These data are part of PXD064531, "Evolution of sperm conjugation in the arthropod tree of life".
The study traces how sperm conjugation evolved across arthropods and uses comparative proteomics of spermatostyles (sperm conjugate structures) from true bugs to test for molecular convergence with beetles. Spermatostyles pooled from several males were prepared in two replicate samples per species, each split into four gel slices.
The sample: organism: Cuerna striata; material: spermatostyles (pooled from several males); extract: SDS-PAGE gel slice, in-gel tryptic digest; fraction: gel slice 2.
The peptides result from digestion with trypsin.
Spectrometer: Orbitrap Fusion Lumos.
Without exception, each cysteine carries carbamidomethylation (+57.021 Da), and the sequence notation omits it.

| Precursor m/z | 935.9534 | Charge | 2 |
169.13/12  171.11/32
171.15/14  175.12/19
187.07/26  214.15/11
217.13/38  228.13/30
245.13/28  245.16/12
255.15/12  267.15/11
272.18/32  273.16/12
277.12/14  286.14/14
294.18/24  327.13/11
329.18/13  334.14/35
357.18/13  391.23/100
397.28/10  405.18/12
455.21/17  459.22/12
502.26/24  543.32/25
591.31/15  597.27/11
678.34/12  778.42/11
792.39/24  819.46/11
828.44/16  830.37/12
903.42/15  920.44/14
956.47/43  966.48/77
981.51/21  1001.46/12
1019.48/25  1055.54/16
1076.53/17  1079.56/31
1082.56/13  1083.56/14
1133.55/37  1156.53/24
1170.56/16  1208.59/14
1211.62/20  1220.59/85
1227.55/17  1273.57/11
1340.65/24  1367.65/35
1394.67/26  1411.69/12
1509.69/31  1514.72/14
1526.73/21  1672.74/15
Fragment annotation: {"y2 +FK": 294.18, "y3 +P": 391.23, "y5 +AE": 591.31, "y6 +S": 678.34, "y7 +N": 792.39, "y8 +Q": 920.44, "y10 +GV": 1076.53, "y11 +G": 1133.55, "y12 +S": 1220.59, "y13 +F": 1367.65, "y14 +F": 1514.72, "b2 +AV": 171.11, "b3 +G": 228.13, "b4 +E": 357.18, "y4-H2O": 502.26, "y8-NH3": 903.42, "a4": 329.18, "VGE internal": 286.14, "GEF internal": 334.14}
What it could be:
1. AVGEFFSGGVQNSAEPFK [0.99]
Elemental formula: C85H123N21O27
Precursor mass error: +1.3 ppm
Cleavages seen: 13 of 17
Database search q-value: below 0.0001
Observed mass: 1869.892 Da
Probably co-isolated: LMVDAEQTYFQPAISR/2 at m/z 934.96, with y1 175.12, b2 245.13, b4 459.22, y5 543.32, y8 981.51, y9 1082.56